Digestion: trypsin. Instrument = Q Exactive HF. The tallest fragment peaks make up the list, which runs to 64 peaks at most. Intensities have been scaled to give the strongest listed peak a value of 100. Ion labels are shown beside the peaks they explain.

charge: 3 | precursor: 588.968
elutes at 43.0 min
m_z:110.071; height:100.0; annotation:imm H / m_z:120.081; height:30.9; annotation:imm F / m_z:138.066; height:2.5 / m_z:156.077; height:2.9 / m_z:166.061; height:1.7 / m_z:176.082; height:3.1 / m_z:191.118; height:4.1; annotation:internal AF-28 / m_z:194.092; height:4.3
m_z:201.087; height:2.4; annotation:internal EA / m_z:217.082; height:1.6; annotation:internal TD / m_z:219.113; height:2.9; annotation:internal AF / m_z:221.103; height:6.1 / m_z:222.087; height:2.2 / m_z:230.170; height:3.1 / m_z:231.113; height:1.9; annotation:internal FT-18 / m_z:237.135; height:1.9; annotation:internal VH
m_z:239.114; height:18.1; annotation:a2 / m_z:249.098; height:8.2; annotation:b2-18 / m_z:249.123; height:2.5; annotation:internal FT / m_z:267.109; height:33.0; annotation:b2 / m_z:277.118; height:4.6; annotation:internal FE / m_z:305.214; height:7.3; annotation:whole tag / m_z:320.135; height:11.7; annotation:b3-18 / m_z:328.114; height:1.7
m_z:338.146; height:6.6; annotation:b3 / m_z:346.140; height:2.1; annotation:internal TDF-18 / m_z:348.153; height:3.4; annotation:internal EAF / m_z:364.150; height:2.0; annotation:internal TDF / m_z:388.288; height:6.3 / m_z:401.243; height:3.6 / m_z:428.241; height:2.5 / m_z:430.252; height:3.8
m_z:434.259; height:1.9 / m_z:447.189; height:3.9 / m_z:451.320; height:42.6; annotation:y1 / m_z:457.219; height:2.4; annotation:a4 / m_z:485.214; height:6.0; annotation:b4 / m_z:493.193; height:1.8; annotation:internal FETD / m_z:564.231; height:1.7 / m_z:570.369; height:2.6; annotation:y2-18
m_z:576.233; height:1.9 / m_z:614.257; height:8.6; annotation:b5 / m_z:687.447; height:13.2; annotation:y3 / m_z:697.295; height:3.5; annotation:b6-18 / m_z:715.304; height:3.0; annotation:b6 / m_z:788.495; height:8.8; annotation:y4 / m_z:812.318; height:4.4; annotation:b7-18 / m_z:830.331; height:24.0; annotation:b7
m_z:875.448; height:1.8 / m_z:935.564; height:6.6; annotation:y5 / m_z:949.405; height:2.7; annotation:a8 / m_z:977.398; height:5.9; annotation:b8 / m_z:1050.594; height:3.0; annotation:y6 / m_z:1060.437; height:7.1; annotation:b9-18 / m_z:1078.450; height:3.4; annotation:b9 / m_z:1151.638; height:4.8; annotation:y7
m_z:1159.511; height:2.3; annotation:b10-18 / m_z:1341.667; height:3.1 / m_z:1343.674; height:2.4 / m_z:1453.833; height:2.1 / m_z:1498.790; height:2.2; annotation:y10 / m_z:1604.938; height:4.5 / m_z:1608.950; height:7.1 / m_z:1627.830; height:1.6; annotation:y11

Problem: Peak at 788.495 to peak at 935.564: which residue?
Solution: The spacing of 147.069 matches phenylalanine (F), whose residue mass is 147.068.

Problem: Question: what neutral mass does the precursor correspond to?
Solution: 1763.882 Da, i.e. (m/z − 1.00728) × 3.

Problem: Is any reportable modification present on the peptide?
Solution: Modified: yes (a TMTpro tag on K12).

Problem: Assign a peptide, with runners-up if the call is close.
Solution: HEAFETDFTVHK(+304.21)
Confidence: 99%

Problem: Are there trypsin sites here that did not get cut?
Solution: None were missed.

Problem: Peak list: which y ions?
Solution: y1, y3, y4, y5, y6, y7, y10 and y11.